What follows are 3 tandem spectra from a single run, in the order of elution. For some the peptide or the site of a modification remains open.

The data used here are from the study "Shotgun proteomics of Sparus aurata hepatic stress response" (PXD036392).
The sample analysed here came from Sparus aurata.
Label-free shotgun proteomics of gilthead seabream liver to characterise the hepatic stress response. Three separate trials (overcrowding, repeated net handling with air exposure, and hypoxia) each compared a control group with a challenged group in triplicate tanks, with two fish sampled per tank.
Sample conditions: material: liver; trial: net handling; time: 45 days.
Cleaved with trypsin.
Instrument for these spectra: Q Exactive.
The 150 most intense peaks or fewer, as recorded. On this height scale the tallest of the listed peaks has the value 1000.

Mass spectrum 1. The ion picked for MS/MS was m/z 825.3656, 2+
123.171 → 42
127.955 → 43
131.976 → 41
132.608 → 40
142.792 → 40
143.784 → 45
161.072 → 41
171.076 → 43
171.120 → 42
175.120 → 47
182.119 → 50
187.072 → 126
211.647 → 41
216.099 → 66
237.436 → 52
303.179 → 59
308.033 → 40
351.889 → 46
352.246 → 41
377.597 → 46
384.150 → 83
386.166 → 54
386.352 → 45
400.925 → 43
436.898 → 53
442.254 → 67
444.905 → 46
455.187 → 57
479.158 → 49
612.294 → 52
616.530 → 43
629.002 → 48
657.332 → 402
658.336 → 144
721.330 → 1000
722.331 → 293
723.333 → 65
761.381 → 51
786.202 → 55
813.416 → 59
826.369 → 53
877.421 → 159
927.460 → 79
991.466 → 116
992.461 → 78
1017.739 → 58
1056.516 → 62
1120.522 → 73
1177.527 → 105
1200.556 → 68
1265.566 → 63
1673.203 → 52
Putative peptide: GEAGASGENGVP[Oxidation]GTM[Oxidation]GAR
How sure: likely, 70%
Identified fragments: 175.120 y(1), 303.179 y(3), 721.330 y(7), 877.421 y(9), 991.466 y(10), 1177.527 y(12), 187.072 b(2), 386.166 b(5), 657.332 y(7)-64, 927.460 y(10)-64, 1056.516 y(11)-64, 1200.556 y(13)-64, 455.187 b(6)-18, 171.076 P[Oxidation]G internal, 216.099 GAS internal, 658.336 y(7)-64 13C, 722.331 y(7) 13C, 723.333 y(7) 13C2, 992.461 y(10) 13C

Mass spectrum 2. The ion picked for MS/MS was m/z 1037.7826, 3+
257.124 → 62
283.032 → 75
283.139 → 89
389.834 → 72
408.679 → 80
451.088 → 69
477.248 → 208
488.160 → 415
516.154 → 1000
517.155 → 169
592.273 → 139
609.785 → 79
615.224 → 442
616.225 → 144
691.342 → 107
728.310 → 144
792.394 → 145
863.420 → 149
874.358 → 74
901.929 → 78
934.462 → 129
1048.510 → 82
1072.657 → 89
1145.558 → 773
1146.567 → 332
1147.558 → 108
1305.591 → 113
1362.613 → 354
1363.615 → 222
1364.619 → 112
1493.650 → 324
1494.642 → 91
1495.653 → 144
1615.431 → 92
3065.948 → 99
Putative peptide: C[Pyro-carbamidomethyl]DAWVINSMTESGAIMGC[Carbamidomethyl]PNAATVDGC[Carbamidomethyl]LK
How sure: likely, 70%
Identified fragments: 477.248 y(4), 592.273 y(5), 691.342 y(6), 792.394 y(7), 863.420 y(8), 934.462 y(9), 1048.510 y(10), 1145.558 y(11), 1305.591 y(12), 1362.613 y(13), 1493.650 y(14), 516.154 b(4), 615.224 b(5), 728.310 b(6), 488.160 a(4), 257.124 NAA internal, 283.139 PNA internal, 517.155 b(4) 13C, 616.225 b(5) 13C, 1146.567 y(11) 13C, 1363.615 y(13) 13C, 1364.619 y(13) 13C2, 1494.642 y(14) 13C, 1495.653 y(14) 13C2

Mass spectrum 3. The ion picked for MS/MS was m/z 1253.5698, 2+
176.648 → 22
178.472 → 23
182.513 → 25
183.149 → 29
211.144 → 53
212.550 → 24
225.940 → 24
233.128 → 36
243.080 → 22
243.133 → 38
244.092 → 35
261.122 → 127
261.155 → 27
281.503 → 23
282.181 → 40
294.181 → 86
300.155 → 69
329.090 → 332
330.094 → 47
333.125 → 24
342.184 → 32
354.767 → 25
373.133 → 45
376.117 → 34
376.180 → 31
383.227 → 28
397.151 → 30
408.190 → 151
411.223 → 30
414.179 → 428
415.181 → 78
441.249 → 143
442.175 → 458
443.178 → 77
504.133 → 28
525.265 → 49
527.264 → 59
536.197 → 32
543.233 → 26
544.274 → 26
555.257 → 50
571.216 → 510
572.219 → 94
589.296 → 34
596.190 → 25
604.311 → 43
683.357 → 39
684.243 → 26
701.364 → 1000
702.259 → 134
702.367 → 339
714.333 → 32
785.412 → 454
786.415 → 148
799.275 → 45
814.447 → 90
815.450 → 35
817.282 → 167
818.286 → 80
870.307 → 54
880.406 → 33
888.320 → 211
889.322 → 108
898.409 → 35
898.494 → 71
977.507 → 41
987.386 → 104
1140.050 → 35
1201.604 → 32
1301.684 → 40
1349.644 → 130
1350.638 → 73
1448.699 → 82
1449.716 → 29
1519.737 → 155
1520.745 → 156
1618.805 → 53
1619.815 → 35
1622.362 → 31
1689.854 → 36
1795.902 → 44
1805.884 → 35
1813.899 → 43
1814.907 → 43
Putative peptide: C[Carbamidomethyl]Q[Ammonia-loss]GLEMDAVAVNEEYIPYFFK
How sure: likely, 75%
Identified fragments: 294.181 y(2), 441.249 y(3), 604.311 y(4), 701.364 y(5), 814.447 y(6), 977.507 y(7), 1349.644 y(10), 1448.699 y(11), 1519.737 y(12), 1618.805 y(13), 1689.854 y(14), 329.090 b(3), 442.175 b(4), 571.216 b(5), 702.259 b(6), 817.282 b(7), 888.320 b(8), 987.386 b(9), 684.243 b(6)-18, 799.275 b(7)-18, 870.307 b(8)-18, 414.179 a(4), 183.149 IP-28 internal, 211.144 IP internal, 233.128 PY-28 internal, 243.133 LE internal, 244.092 NE internal, 261.122 PY internal, 300.155 GLE internal, 373.133 NEE internal, 376.117 EMD internal, 408.190 PYF internal, 536.197 NEEY internal, 555.257 PYFF internal, 330.094 b(3) 13C, 415.181 a(4) 13C, 443.178 b(4) 13C, 572.219 b(5) 13C, 702.367 y(5) 13C, 815.450 y(6) 13C, 818.286 b(7) 13C, 889.322 b(8) 13C, 1350.638 y(10) 13C, 1520.745 y(12) 13C, 1619.815 y(13) 13C